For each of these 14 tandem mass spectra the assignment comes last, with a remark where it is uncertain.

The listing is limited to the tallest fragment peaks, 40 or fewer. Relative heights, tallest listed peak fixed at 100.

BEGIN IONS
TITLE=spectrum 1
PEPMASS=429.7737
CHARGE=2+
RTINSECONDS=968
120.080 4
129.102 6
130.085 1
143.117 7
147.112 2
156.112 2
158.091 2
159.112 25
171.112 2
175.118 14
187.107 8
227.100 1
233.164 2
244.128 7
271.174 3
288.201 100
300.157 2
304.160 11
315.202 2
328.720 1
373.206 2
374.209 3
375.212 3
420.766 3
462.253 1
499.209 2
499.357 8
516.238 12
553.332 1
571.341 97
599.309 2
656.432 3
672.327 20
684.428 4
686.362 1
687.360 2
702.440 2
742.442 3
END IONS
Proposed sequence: no peptide assigned
Measured neutral mass: 857.533 Da

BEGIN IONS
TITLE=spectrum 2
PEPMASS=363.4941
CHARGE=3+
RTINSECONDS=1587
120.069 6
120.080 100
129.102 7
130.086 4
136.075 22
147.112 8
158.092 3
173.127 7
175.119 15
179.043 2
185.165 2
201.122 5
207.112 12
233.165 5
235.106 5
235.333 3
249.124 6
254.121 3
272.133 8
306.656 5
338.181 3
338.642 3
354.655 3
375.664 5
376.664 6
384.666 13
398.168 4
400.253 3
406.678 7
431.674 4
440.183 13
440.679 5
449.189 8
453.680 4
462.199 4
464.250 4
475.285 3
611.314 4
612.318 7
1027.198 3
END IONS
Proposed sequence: unassigned
Measured neutral mass: 1087.460 Da

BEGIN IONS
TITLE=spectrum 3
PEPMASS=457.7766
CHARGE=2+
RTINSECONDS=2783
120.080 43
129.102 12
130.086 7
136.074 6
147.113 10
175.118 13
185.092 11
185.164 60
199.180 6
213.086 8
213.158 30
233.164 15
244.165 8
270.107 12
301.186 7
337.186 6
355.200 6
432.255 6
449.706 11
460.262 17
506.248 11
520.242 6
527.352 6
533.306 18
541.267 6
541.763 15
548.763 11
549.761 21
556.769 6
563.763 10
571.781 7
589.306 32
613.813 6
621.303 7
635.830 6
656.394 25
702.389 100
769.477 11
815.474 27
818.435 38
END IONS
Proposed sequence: VLLEWVR (prob. 85%)
Explained intensity: 42% | Cleavages seen: 5 of 6 | Measured neutral mass: 913.539 Da | Order taken from the database: W5-V6
Fragment matches: 175.118 = y1, 185.164 = a2, 213.158 = b2, 460.262 = y3, 589.306 = y4, 702.389 = y5, 815.474 = y6

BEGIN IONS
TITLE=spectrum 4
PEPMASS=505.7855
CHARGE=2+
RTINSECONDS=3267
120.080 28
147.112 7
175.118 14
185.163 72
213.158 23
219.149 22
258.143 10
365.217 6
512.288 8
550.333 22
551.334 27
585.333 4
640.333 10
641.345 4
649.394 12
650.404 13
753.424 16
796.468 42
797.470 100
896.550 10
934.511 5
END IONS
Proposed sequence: SGLLQFFAK (prob. 95%)
Explained intensity: 16% | Cleavages seen: 4 of 8 | Measured neutral mass: 1009.556 Da | Order taken from the database: S1-L3, L4-Q5, F7-A8
Fragment matches: 120.080 = F immonium, 147.112 = y1, 258.143 = b3, 365.217 = y3, 512.288 = y4, 753.424 = y6

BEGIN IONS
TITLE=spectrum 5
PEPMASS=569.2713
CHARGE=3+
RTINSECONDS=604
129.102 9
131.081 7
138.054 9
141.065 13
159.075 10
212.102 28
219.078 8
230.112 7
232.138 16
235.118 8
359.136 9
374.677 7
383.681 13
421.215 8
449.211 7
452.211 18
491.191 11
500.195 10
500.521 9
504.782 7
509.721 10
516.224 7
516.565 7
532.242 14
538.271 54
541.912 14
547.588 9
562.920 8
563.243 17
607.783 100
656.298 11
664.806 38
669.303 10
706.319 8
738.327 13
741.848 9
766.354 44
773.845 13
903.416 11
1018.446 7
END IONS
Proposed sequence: unknown
Measured neutral mass: 1704.792 Da

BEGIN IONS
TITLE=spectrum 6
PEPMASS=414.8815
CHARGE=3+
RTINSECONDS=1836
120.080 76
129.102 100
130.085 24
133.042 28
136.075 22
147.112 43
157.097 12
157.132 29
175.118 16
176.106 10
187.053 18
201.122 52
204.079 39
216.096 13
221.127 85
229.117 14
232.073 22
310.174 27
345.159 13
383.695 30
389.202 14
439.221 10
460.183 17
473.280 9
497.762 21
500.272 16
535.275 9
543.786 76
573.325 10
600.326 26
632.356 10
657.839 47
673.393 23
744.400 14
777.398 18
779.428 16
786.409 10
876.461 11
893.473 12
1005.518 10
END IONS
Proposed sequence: TFTNFDKLEK (prob. 85%)
Explained intensity: 38% | Cleavages seen: 5 of 9 | Measured neutral mass: 1241.623 Da | Order taken from the database: T1-F2, D6-E9
Fragment matches: 120.080 = F immonium, 129.102 = y1-H2O, 130.085 = y1-NH3, 147.112 = y1, 221.127 = a2, 497.762 = y8^2, 632.356 = y5, 779.428 = y6, 876.461 = y7-NH3, 893.473 = y7

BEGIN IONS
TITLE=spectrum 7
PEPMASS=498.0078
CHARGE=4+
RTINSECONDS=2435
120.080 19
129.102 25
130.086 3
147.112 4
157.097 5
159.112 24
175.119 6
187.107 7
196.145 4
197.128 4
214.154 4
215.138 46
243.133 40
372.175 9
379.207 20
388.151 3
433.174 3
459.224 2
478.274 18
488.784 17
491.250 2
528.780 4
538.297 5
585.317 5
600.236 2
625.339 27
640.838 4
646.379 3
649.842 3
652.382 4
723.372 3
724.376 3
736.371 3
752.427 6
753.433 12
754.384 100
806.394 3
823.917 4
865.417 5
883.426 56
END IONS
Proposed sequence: SVGVSNFEIC[Carbamidomethyl]HLEELKK (prob. 99%)
Explained intensity: 21% | Cleavages seen: 8 of 16 | Measured neutral mass: 1988.002 Da | Order taken from the database: S1-V2, G3-V4, S5-N6, C10-L12, E13-K16
Fragment matches: 120.080 = F immonium, 129.102 = y1-H2O, 130.086 = y1-NH3, 147.112 = y1, 159.112 = a2, 187.107 = b2, 528.780 = y8^2, 585.317 = y9^2, 640.838 = y10-H2O^2, 646.379 = y5, 649.842 = y10^2, 723.372 = y11^2, 823.917 = y13^2

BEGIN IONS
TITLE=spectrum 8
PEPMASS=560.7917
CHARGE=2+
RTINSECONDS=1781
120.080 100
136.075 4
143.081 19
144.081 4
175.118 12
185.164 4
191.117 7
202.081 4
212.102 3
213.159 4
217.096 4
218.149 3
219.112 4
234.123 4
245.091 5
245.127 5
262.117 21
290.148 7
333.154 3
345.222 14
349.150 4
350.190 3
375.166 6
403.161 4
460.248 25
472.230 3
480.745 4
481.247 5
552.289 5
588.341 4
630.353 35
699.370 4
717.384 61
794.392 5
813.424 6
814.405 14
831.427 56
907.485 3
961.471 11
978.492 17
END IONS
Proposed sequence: unidentified
Measured neutral mass: 1119.569 Da

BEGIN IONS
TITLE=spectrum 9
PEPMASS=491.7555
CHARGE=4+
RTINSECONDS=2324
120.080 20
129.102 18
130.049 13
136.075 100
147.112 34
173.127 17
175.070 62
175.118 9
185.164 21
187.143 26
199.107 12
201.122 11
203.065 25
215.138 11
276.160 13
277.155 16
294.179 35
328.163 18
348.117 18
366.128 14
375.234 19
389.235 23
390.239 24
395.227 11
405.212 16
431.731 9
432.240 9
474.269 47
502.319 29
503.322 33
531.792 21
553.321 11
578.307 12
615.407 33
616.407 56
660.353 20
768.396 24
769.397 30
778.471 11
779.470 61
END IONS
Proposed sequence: SAC[Carbamidomethyl]QTLLQTVTAHGHALR (prob. 50%)
Measured neutral mass: 1962.993 Da
Fragment matches: 175.118 = y1, 431.731 = y8^2, 531.792 = y10^2, 553.321 = y5

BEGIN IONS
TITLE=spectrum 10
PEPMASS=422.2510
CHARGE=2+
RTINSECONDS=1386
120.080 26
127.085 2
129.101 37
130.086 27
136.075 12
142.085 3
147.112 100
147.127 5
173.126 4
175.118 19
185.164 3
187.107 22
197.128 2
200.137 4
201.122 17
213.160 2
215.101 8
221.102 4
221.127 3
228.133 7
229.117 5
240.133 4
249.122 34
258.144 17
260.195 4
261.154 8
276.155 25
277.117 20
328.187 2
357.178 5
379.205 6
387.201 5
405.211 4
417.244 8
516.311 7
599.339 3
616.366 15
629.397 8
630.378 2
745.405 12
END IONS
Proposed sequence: DVIVGVNK (prob. 80%)
Measured neutral mass: 842.487 Da
Fragment matches: 129.101 = y1-H2O, 130.086 = y1-NH3, 147.112 = y1, 187.107 = a2, 215.101 = b2, 261.154 = y2, 328.187 = b3, 417.244 = y4, 516.311 = y5, 629.397 = y6

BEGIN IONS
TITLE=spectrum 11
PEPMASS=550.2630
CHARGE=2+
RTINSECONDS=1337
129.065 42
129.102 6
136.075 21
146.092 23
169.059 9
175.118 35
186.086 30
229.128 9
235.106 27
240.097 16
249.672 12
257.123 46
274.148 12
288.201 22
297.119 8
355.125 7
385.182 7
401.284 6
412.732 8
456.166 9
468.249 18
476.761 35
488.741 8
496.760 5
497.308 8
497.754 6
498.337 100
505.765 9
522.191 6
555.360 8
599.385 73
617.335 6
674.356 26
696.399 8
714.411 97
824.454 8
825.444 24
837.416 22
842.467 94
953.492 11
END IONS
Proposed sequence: DFYGSQQVR (prob. 80%)
Measured neutral mass: 1098.511 Da
Fragment matches: 136.075 = Y immonium, 175.118 = y1, 235.106 = a2, 617.335 = y5, 674.356 = y6, 837.416 = y7

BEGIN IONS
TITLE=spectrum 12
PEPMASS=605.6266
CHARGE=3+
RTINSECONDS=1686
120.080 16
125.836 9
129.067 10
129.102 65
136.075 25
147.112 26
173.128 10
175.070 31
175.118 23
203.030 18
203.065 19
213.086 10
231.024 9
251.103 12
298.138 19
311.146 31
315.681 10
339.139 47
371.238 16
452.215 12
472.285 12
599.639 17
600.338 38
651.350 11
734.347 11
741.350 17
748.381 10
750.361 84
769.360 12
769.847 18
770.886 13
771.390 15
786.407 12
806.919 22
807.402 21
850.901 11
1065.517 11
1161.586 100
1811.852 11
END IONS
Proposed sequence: DSIGSGHPDYSVQTPVR (prob. 90%)
Explained intensity: 53% | Cleavages seen: 7 of 16 | Measured neutral mass: 1813.858 Da | Order taken from the database: D1-S2, G4-H7, P8-V12, P15-V16
Fragment matches: 136.075 = Y immonium, 175.070 = a2, 175.118 = y1, 203.065 = b2, 213.086 = int PD, 251.103 = int YS, 298.138 = b3-H2O, 339.139 = int GSGH, 371.238 = y3, 472.285 = y4, 600.338 = y5, 741.350 = y14-H2O^2, 750.361 = y14^2, 1161.586 = y10

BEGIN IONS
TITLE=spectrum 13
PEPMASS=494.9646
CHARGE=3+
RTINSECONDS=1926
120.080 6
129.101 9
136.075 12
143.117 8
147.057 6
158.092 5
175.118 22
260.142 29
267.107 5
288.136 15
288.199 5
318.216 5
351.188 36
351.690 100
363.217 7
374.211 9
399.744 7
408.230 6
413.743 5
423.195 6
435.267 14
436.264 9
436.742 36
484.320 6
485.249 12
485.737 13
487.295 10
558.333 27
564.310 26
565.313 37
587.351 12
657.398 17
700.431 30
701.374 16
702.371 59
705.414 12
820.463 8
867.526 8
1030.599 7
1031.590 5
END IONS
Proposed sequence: unknown
Measured neutral mass: 1481.872 Da

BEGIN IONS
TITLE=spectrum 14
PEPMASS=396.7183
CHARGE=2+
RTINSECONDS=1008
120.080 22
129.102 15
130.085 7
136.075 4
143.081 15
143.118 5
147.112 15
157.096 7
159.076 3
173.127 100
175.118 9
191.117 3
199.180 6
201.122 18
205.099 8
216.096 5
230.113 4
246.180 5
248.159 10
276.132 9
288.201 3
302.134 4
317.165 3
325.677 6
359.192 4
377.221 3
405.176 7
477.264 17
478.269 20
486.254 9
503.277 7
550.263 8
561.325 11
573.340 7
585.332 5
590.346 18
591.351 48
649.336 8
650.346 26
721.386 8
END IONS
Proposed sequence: AAFQEVK (prob. 90%)
Explained intensity: 30% | Cleavages seen: 5 of 6 | Measured neutral mass: 791.422 Da | Order taken from the database: Q4-E5
Fragment matches: 120.080 = F immonium, 129.102 = y1-H2O, 130.085 = y1-NH3, 143.081 = b2, 147.112 = y1, 246.180 = y2, 317.165 = y5-NH3^2, 325.677 = y5^2, 405.176 = int FQE, 486.254 = y4-NH3, 503.277 = y4, 650.346 = y5, 721.386 = y6

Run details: This sample is of Caenorhabditis elegans origin. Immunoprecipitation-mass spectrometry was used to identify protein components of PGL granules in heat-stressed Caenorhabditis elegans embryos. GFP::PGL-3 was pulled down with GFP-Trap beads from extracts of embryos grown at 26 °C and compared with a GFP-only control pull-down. Sample details: material: embryos; treatment: heat stress (26 °C); extract: GFP-Trap immunoprecipitation. Protein cleavage by trypsin. These are HCD spectra acquired on Orbitrap Exploris 480.